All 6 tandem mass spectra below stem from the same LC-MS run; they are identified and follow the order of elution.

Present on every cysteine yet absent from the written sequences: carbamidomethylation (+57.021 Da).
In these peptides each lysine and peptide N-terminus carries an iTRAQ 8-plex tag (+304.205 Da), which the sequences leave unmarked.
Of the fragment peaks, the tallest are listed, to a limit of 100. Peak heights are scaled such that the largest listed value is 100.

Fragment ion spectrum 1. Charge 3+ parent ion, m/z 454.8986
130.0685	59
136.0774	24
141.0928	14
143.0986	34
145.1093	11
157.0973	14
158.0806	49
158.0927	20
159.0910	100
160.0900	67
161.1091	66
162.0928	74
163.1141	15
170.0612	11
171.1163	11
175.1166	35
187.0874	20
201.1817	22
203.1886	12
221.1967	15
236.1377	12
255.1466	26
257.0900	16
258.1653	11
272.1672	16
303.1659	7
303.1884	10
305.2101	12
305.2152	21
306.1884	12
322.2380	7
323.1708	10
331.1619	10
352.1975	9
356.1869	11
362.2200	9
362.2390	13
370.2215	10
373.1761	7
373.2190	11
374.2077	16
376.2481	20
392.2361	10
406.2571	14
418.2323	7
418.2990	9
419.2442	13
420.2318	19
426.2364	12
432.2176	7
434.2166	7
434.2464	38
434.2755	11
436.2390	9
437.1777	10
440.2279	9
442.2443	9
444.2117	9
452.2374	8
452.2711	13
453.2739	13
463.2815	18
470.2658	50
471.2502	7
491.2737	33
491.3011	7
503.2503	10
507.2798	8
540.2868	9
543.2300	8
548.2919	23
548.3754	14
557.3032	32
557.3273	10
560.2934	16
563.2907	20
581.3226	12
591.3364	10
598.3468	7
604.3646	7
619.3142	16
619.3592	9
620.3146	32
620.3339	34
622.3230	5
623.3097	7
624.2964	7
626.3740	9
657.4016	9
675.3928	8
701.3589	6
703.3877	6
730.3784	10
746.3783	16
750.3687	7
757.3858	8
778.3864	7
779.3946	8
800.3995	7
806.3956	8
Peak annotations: 175.1166 is y1 +R, 272.1672 is y2 +P, 373.2190 is y3 +T, 470.2658 is y4 +P, 557.3032 is y5 +S, 800.3995 is y7 +GW, 434.2464 is b1 +E, 563.2907 is b2 +E, 620.3146 is b3 +G, 806.3956 is b4 +W, 158.0927 is y1-NH3, 255.1466 is y2-NH3, 356.1869 is y3-NH3, 540.2868 is y5-NH3, 406.2571 is a1, 159.0910 is imm(W), 305.2101 is tag ion
Candidates, best first:
1) EEGWSPTPR - 0.99
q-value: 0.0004; Precursor neutral mass: 1361.674 Da

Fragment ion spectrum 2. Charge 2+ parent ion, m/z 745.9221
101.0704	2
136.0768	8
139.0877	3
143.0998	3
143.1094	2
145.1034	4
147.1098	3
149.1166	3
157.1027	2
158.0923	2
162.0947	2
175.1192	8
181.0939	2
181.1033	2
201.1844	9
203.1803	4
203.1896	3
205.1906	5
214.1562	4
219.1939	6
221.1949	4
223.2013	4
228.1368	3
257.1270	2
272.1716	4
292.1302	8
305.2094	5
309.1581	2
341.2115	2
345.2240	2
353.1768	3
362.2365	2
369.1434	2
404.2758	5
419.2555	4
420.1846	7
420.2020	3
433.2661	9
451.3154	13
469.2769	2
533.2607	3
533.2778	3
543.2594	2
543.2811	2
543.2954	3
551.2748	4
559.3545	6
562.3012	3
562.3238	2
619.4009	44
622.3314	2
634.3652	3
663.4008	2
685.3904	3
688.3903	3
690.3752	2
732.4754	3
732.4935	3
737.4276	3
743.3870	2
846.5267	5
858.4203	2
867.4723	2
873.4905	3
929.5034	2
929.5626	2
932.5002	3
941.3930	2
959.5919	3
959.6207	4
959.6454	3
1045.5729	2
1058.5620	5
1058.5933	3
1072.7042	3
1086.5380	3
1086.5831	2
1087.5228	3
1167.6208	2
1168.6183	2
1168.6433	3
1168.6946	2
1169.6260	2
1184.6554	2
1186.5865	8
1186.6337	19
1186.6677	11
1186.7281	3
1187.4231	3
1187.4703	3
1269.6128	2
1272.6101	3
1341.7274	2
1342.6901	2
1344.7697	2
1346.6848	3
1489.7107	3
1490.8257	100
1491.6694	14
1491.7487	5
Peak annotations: 175.1192 is y1 +R, 345.2240 is y3 +LG, 559.3545 is y5 +LT, 688.3903 is y6 +E, 1058.5933 is y9 +EQL, 433.2661 is b1 +Q, 562.3238 is b2 +E, 690.3752 is b3 +Q, 932.5002 is b5 +LE, 1045.5729 is b6 +L, 158.0923 is y1-NH3, 737.4276 is precursor-NH3^2, 101.0704 is imm(Q)
Candidates, best first:
1) QEQLELTLGR - 0.90
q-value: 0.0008; Precursor neutral mass: 1489.830 Da

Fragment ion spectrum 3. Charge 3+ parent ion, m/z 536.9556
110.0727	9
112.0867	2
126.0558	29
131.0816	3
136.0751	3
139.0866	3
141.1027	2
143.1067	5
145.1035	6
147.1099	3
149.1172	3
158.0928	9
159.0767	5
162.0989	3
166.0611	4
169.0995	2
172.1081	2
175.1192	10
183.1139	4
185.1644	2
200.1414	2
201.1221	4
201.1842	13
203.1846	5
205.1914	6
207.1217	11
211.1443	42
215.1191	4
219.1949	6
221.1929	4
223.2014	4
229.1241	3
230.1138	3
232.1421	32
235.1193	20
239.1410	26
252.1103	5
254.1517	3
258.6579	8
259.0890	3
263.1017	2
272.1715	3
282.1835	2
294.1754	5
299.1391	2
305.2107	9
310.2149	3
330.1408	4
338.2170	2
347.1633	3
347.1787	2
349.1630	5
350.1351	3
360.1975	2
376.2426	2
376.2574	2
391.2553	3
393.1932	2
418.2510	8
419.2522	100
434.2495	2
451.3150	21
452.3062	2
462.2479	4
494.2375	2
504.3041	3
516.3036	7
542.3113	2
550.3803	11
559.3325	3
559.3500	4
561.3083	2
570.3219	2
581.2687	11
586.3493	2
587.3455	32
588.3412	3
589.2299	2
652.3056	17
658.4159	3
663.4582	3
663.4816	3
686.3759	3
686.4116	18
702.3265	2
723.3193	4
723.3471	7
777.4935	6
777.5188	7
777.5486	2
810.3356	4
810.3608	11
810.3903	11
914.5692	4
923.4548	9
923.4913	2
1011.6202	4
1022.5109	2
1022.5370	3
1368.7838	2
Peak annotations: 175.1192 is y1 +R, 232.1421 is y2 +G, 347.1633 is y3 +D, 494.2375 is y4 +F, 581.2687 is y5 +S, 652.3056 is y6 +A, 723.3471 is y7 +A, 810.3608 is y8 +S, 923.4548 is y9 +L, 1022.5370 is y10 +V, 419.2522 is b1 +N, 516.3036 is b2 +P, 587.3455 is b3 +A, 686.4116 is b4 +V, 158.0928 is y1-NH3, 330.1408 is y3-NH3, 570.3219 is b3-NH3, 391.2553 is a1, 559.3500 is a3, 658.4159 is a4, 230.1138 is int(SAA), 350.1351 is int(SFD), 112.0867 is imm(R-NH3), 305.2107 is tag ion
Candidates, best first:
1) NPAVLSAASFDGR - 0.99
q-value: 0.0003; Precursor neutral mass: 1607.845 Da

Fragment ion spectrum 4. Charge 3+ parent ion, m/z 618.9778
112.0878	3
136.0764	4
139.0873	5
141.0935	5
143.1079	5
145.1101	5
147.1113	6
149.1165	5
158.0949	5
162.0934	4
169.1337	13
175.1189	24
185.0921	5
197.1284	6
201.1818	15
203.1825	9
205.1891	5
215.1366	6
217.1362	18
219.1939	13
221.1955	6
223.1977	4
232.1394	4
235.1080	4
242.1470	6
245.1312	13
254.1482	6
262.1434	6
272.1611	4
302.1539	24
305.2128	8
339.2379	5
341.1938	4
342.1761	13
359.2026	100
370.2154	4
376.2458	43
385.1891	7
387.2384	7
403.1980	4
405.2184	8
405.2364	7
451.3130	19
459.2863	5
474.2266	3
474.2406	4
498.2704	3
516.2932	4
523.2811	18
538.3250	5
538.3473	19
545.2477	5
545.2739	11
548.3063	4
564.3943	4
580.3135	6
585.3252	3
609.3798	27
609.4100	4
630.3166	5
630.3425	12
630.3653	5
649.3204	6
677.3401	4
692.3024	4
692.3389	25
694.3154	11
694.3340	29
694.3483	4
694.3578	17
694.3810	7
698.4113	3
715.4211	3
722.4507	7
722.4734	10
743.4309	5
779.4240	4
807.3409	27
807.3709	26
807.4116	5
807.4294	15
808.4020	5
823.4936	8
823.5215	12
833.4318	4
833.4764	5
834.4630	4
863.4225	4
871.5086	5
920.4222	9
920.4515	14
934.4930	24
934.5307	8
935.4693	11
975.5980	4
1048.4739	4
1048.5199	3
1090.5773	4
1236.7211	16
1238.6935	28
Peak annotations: 175.1189 is y1 +R, 359.2026 is y3 +PS, 474.2266 is y4 +D, 545.2739 is y5 +A, 692.3389 is y6 +F, 807.3709 is y7 +D, 920.4515 is y8 +I, 1048.5199 is y9 +Q, 376.2458 is b1 +A, 523.2811 is b2 +M(+15.99), 580.3135 is b3 +G, 694.3483 is b4 +N, 807.4294 is b5 +L, 158.0949 is y1-NH3, 341.1938 is y3-H2O, 342.1761 is y3-NH3, 459.2863 is b2-CH4SO, 743.4309 is b5-CH4SO, 112.0878 is imm(R-NH3), 305.2128 is tag ion
Candidates, best first:
1) AM(+15.99)GNLQIDFADPSR - 0.99
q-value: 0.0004; Precursor neutral mass: 1853.912 Da

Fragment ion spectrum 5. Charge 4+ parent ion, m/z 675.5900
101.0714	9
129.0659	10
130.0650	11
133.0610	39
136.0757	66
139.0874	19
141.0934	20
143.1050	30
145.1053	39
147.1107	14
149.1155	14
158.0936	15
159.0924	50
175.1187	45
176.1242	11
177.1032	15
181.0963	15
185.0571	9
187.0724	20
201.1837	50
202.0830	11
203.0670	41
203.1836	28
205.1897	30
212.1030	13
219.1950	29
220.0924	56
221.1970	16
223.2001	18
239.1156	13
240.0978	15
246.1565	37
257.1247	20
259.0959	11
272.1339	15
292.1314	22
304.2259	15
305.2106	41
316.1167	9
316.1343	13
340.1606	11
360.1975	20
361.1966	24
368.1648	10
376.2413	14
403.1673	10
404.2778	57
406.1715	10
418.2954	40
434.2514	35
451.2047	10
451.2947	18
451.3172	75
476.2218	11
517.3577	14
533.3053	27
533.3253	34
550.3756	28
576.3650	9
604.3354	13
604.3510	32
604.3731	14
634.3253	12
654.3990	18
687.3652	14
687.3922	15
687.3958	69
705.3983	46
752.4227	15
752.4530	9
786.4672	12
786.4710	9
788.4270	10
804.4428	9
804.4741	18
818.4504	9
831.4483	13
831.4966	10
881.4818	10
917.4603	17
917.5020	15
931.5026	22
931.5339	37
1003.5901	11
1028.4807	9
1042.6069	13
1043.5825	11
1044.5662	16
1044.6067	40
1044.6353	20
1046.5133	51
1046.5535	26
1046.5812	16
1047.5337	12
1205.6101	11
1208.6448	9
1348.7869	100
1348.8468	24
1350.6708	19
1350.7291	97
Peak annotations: 451.3172 is y1 +K, 550.3756 is y2 +V, 752.4530 is y4 +SD, 881.4818 is y5 +E, 404.2778 is b1 +V, 533.3253 is b2 +E, 604.3510 is b3 +A, 705.3983 is b4 +T, 804.4741 is b5 +V, 1003.5901 is b7 +QA, 687.3958 is b4-H2O, 786.4672 is b5-H2O, 1043.5825 is b8-NH3, 576.3650 is a3, 257.1247 is int(QAG), 101.0714 is imm(Q), 159.0924 is imm(W), 305.2106 is tag ion
Candidates, best first:
1) VEATVQAGAGEGEWEESDVK - 0.99
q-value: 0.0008; Precursor neutral mass: 2698.331 Da

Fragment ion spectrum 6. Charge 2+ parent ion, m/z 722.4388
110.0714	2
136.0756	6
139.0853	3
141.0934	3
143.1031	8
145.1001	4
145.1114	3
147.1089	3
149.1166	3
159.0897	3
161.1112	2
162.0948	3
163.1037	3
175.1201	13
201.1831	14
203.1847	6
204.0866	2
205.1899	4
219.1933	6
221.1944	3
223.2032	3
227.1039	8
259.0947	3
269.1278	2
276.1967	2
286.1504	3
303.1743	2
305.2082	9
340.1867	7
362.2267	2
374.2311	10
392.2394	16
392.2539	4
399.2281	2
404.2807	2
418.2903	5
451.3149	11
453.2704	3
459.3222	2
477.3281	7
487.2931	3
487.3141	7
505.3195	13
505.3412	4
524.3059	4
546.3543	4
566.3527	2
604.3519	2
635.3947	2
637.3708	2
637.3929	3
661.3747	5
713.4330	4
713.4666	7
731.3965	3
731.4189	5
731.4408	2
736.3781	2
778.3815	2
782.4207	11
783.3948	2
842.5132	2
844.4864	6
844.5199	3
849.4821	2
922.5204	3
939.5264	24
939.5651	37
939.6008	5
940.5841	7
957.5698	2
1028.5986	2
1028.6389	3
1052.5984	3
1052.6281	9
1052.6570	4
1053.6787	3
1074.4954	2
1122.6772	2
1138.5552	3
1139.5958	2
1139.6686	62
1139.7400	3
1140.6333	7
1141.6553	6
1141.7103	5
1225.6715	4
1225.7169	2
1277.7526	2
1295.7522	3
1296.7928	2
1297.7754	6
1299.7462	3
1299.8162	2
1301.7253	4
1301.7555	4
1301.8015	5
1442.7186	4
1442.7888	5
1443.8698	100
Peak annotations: 175.1201 is y1 +R, 303.1743 is y2 +Q, 487.2931 is y4 +AL, 713.4666 is y6 +IL, 842.5132 is y7 +E, 939.5651 is y8 +P, 1052.6570 is y9 +L, 392.2394 is b1 +S, 505.3195 is b2 +L, 731.4189 is b4 +PE, 844.5199 is b5 +I, 1028.6389 is b7 +LA, 1141.7103 is b8 +L, 286.1504 is y2-NH3, 399.2281 is y3-NH3, 922.5204 is y8-NH3, 487.3141 is b2-H2O, 477.3281 is a2, 713.4330 is precursor-H2O^2, 340.1867 is int(LPE), 453.2704 is int(LPEI), 524.3059 is int(PEILA), 637.3929 is int(PEILAL)
Candidates, best first:
1) SLPEILALQR - 0.99
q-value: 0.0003; Precursor neutral mass: 1442.863 Da

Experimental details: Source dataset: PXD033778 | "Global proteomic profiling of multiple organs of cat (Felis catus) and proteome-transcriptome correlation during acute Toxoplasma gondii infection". The material is from Felis catus. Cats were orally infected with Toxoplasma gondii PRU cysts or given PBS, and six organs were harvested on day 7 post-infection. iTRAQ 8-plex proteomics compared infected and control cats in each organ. The sample: time: 7 days post-infection. The proteins were cleaved with trypsin. The experiment used TripleTOF 5600 as its mass spectrometer.